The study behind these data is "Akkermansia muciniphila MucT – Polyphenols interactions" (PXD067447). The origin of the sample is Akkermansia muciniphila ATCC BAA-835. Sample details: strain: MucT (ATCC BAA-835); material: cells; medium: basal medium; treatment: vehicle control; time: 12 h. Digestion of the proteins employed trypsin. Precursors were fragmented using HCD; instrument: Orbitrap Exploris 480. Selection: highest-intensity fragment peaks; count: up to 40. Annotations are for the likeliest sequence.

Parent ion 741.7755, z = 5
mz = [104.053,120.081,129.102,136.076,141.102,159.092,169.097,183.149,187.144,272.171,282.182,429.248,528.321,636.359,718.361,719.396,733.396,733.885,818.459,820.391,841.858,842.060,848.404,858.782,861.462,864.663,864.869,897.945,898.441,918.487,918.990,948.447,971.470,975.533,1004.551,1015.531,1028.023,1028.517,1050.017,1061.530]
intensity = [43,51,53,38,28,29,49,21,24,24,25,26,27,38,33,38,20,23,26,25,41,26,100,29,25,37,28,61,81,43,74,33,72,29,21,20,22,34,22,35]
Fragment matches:
mz,ion
719.396,y7
818.459,y8 +V
1004.551,y9 +W
1015.531,y30+++
948.447,b8
1061.530,b9 +L
129.102,y1-H2O
159.092,y3-H2O++
120.081,immonium F
Assignment: EFRVEASELPAEGAKDPGVDLFSAGQWVDVIGTSK - tentative